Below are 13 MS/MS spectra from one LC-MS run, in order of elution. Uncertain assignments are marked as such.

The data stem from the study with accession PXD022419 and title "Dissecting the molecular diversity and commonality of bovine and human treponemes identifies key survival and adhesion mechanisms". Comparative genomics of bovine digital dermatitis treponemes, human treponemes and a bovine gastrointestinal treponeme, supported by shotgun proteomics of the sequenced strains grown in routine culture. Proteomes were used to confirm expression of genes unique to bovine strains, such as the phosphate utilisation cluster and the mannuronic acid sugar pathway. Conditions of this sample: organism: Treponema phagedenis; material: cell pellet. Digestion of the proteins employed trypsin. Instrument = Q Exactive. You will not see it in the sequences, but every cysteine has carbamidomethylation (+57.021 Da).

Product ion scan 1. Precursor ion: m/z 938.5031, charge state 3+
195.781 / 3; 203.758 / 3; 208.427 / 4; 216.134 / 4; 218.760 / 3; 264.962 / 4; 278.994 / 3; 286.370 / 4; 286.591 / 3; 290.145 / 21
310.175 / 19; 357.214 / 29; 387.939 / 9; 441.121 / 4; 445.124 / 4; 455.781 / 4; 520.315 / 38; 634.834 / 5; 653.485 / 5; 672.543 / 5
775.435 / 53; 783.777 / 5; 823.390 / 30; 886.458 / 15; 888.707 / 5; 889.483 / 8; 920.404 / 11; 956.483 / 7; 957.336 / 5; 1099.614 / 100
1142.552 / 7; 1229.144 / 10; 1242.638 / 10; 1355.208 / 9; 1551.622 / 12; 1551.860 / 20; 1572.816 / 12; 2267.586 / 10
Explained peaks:
* 310.175 = y2 +YK
* 520.315 = y4 +PI
* 775.435 = y7 +PSA
* 1099.614 = y10 +PVQ
* 357.214 = b3 +KID
* 886.458 = y8-NH3
* 216.134 = int(SK)
Peptide candidates:
1) KIDPSDKAALMAAGESKPVQPSAPIYK at M+1: weak, 60%
Measured neutral mass: 2812.487 Da (M+1 peak)

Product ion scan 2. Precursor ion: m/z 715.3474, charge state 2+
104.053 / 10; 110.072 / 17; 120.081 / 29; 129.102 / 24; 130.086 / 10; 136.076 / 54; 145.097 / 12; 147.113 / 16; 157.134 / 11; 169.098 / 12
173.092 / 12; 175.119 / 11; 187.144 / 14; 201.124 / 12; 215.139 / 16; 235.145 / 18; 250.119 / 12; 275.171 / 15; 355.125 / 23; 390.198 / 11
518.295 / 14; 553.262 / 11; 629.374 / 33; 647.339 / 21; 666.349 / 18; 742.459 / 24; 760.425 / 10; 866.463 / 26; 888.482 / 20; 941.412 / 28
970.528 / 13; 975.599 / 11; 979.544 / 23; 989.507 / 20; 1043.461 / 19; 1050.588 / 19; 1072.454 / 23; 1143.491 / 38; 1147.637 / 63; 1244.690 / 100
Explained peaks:
* 147.113 = y1 +K
* 1043.461 = y8
* 173.092 = b2 +TA
* 129.102 = y1-H2O
* 130.086 = y1-NH3
* 145.097 = a2
* 120.081 = Imm-F
* 136.076 = Imm-Y
Peptide candidates:
1) TATIDQLFN(+0.98)DYK: very weak, 30%
2) TATIDQ(+0.98)LFNDYK: very weak, 10%
The site of the modification is ambiguous.
Measured neutral mass: 1428.680 Da

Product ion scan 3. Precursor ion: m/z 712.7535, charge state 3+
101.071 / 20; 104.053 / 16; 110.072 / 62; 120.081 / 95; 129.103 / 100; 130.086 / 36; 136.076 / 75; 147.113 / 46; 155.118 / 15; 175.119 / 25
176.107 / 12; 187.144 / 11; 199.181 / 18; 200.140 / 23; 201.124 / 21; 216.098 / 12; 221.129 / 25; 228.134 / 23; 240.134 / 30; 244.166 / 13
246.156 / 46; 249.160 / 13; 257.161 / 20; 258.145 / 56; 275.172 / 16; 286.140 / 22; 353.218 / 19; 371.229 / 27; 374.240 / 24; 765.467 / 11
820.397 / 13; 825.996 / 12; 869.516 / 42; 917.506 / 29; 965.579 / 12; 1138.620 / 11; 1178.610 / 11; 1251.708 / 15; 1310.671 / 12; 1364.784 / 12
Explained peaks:
* 147.113 = y1 +K
* 275.172 = y2 +Q
* 374.240 = y3 +V
* 244.166 = y4++ +I
* 825.996 = y15++
* 869.516 = y16++ +S
* 286.140 = b3 +LN(+0.98)G
* 1251.708 = b12
* 129.103 = y1-H2O
* 130.086 = y1-NH3
* 257.161 = y2-H2O
* 201.124 = a2
* 258.145 = a3
* 101.071 = Imm-Q
Peptide candidates:
1) LN(+0.98)GLSAQSIIRPGDILIVQK: moderate, 70%
Measured neutral mass: 2135.239 Da

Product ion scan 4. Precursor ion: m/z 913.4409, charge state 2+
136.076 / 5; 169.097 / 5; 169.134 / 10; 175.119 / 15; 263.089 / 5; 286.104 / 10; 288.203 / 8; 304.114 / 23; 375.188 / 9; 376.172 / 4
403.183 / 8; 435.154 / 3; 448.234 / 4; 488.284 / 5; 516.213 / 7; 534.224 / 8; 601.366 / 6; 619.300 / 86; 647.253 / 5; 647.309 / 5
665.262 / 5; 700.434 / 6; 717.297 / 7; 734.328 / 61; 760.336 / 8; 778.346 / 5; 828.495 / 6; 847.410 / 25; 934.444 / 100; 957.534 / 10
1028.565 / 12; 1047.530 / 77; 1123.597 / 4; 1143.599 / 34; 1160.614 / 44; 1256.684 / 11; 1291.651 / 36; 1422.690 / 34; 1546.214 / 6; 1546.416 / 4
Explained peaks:
* 175.119 = y1 +R
* 288.203 = y2 +L
* 448.234 = y3 +C
* 619.300 = y5 +GN
* 734.328 = y6 +N(+0.98)
* 847.410 = y7 +I
* 934.444 = y8 +S
* 1047.530 = y9 +I
* 1160.614 = y10 +L
* 1291.651 = y11 +M
* 1422.690 = y12 +M
* 304.114 = b3 +TSD
* 403.183 = b4 +V
* 534.224 = b5 +M
* 665.262 = b6 +M
* 778.346 = b7 +L
* 717.297 = y6-NH3
* 286.104 = b3-H2O
* 516.213 = b5-H2O
* 647.253 = b6-H2O
* 760.336 = b7-H2O
* 375.188 = a4
* 263.089 = int(MM)
* 376.172 = int(MML)
Peptide candidates:
1) TSDVMMLISIN(+0.98)GNCLR at M+1: strong, 90%
Bonds covered: 12 of 15
Measured neutral mass: 1824.867 Da (M+1 peak)
Order not fixed by the main ion series: T1-D3, G12-N13

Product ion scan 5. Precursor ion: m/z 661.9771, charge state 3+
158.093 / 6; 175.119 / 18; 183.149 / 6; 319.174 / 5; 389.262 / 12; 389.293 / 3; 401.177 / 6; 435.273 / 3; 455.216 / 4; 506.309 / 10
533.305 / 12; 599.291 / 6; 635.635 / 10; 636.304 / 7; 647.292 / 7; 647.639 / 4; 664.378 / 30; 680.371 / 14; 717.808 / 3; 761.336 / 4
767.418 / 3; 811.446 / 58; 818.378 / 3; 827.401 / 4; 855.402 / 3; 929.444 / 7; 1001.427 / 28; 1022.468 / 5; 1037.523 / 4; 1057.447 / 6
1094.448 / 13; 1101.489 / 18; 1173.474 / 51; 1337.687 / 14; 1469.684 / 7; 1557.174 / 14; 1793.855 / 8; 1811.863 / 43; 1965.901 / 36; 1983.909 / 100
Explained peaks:
* 175.119 = y1 +R
* 435.273 = y3 +IF
* 506.309 = y4 +A
* 664.378 = y6 +GT
* 811.446 = y7 +F
* 1469.684 = y12
* 827.401 = y14++ +AL
* 1811.863 = y16 +GT
* 1173.474 = b11
* 158.093 = y1-NH3
* 1793.855 = y16-H2O
* 1983.909 = prec
Peptide candidates:
1) GDGTALYITQDFGTAIFR and a calcium ion in place of two protons (+37.947 Da), position not fixed by the fragments: weak, 40%
Measured neutral mass: 1982.909 Da

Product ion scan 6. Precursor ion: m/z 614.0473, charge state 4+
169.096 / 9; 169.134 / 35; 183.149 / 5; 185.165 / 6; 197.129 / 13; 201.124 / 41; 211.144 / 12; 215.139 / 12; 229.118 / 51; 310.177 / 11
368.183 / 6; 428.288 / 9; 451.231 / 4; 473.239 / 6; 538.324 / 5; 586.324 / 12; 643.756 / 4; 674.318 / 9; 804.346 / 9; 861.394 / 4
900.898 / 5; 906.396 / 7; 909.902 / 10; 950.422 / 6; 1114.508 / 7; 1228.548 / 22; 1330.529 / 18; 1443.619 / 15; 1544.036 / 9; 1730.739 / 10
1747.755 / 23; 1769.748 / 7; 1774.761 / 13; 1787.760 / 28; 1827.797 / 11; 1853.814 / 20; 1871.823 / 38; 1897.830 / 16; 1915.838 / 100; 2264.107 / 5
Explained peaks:
* 310.177 = y2 +YK
* 473.239 = y3 +Y
* 586.324 = y4 +L
* 1747.755 = y14
* 909.902 = y15++ +A
* 1915.838 = y16 +P
* 229.118 = b2 +VE
* 538.324 = b5 +LPV
* 1730.739 = y14-NH3
* 900.898 = y15-H2O++
* 1897.830 = y16-H2O
* 201.124 = a2
* 169.096 = int(PA)
* 169.134 = int(PV-CO)
* 183.149 = int(LP-CO)
* 197.129 = int(PV)
* 211.144 = int(LP)
* 215.139 = int(TL)
Peptide candidates:
1) VELPVPAGFTLTTEVCDLYYK + a calcium ion in place of two protons (+37.947 Da) (site open): weak, 40%
Measured neutral mass: 2452.160 Da

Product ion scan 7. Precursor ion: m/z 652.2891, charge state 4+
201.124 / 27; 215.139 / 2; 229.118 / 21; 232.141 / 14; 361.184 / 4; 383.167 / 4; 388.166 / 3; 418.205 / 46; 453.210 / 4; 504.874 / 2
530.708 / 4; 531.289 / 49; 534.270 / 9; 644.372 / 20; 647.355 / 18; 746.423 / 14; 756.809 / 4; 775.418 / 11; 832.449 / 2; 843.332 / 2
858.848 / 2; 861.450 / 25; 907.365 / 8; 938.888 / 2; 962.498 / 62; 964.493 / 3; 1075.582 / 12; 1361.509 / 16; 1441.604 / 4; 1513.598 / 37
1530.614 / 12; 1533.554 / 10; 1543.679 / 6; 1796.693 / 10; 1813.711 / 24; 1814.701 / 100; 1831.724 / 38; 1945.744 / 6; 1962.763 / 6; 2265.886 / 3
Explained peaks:
* 232.141 = y2 +GR
* 361.184 = y3 +E
* 418.205 = y4 +G
* 531.289 = y5 +I
* 644.372 = y6 +L
* 775.418 = y7 +M
* 1530.614 = b16
* 1831.724 = b18 +WD
* 1962.763 = b19 +M
* 1513.598 = b16-NH3
* 1813.711 = b18-H2O
* 1814.701 = b18-NH3
* 1945.744 = b19-NH3
Peptide candidates:
1) QGLGDFIGYSGPAGGDWDMLIGEGR + a calcium ion in place of two protons (+37.947 Da) (site open): weak, 40%
Measured neutral mass: 2605.127 Da

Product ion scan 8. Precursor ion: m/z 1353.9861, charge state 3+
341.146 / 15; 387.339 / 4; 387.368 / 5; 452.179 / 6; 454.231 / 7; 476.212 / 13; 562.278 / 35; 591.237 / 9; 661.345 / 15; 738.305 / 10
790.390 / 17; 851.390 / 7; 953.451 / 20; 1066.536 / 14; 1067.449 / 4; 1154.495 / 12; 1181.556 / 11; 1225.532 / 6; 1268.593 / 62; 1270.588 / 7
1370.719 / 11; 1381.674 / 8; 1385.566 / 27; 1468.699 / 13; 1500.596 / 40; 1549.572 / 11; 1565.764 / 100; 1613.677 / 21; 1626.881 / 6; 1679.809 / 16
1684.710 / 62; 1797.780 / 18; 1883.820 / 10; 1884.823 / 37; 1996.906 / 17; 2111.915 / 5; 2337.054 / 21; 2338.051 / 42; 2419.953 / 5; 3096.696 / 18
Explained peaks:
* 562.278 = y5
* 661.345 = y6 +V
* 790.390 = y7 +E
* 953.451 = y8 +Y
* 1066.536 = y9 +L
* 1181.556 = y10 +D
* 1268.593 = y11 +S
* 1381.674 = y12 +I
* 1468.699 = y13 +S
* 1565.764 = y14 +P
* 1679.809 = y15 +N
Peptide candidates:
1) SVEEAYN(+0.98)GSGFIGLNLIKEETQNPSISDLYEVGCVAR: moderate, 70%
2) SVEEAYNGSGFIGLN(+0.98)LIKEETQNPSISDLYEVGCVAR: very weak, 10%
Measured neutral mass: 4058.936 Da

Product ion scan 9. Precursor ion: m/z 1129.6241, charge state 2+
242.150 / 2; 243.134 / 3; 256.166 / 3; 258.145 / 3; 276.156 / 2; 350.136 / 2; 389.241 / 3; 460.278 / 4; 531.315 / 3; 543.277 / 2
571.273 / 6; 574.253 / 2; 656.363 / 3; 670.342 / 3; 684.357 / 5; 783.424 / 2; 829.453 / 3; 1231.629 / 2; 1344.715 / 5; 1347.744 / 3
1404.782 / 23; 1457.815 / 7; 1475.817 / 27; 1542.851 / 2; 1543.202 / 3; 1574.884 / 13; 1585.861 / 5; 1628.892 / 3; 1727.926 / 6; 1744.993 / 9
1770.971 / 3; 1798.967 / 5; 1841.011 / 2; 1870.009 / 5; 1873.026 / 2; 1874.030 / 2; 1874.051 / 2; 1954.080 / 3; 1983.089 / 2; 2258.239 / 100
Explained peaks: no ion series assigned
Peptide candidates: no reliable match
Measured neutral mass: 2257.234 Da

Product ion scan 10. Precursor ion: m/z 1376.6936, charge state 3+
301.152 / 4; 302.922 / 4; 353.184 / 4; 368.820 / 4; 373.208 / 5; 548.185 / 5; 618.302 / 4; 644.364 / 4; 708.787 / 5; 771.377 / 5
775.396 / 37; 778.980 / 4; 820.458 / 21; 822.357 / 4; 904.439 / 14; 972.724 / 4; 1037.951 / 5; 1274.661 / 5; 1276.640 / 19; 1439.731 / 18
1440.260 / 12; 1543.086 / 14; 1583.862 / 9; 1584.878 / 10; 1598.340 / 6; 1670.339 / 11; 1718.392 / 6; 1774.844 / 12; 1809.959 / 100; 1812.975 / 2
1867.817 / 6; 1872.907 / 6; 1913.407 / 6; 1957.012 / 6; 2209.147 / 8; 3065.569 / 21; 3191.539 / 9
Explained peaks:
* 775.396 = y7
* 904.439 = y8 +E
* 1274.661 = y12
* 1583.862 = y15 +PVI
* 1809.959 = y17 +PE
* 1957.012 = y18 +F
* 3065.569 = y28
* 301.152 = b3 +TAQ
* 1584.878 = y15 iso1
Peptide candidates:
1) TAQTGDTLGSEGMPILLESMHFPEPVISVAIEPSSLSER at M+2: weak, 60%
Measured neutral mass: 4127.059 Da (M+2 peak)

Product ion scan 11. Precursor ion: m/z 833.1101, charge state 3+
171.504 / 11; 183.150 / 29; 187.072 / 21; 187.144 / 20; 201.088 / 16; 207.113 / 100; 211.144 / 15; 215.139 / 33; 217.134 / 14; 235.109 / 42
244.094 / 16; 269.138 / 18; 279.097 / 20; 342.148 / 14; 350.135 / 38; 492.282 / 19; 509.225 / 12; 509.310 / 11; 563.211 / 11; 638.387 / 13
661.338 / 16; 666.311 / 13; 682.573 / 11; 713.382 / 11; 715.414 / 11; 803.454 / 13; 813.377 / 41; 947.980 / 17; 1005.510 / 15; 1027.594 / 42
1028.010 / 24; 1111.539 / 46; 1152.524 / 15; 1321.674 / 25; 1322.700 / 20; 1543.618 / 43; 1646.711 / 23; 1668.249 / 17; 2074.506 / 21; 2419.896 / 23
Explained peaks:
* 666.311 = y5
* 813.377 = y6 +F
* 1111.539 = y9 +GQI
* 1321.674 = y11 +PL
* 661.338 = y11++
* 215.139 = b2 +TL
* 638.387 = b7-H2O
* 187.144 = a2
* 509.310 = int(PLGQI)
Peptide candidates:
1) TLLASAVTSSPFPLGQIFFQEDK at M+1: weak, 60%
Measured neutral mass: 2496.308 Da (M+1 peak)

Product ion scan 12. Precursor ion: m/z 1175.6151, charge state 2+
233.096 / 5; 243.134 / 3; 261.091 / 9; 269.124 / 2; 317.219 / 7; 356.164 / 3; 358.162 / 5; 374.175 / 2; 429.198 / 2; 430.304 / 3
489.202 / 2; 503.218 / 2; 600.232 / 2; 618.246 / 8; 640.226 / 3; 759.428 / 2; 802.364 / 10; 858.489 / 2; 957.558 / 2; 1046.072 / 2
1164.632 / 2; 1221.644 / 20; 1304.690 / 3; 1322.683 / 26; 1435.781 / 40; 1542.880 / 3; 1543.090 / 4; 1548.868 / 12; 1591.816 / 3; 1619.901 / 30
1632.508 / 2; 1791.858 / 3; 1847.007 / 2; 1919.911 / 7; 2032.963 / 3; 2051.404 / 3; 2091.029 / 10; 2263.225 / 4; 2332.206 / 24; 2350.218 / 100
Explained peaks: no ion series assigned
Peptide candidates: unknown
Measured neutral mass: 2349.216 Da

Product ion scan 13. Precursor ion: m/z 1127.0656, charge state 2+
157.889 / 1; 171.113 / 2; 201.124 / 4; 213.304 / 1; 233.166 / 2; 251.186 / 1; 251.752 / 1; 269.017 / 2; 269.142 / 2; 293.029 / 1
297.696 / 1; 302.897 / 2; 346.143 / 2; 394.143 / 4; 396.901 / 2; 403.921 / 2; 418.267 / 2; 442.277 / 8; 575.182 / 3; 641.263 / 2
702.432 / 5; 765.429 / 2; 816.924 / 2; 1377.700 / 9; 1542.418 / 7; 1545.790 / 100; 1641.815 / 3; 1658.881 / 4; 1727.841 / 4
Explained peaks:
* 442.277 = y4
* 702.432 = y6 +LF
* 1377.700 = y12
* 1545.790 = y14 +PA
* 1658.881 = y15 +L
* 201.124 = b2 +TV
* 171.113 = int(IG)
* 346.143 = int(VMD)
* 394.143 = int(MDF)
Peptide candidates:
1) TVMDFLPAPFNAMDLFPIGR at M+1: strong, 90%
Bonds covered: 6 of 19
Measured neutral mass: 2252.117 Da (M+1 peak)
Order not fixed by the main ion series: T1-V2, M3-F5, P7-A8, P9-D14, L15-F16, P17-R20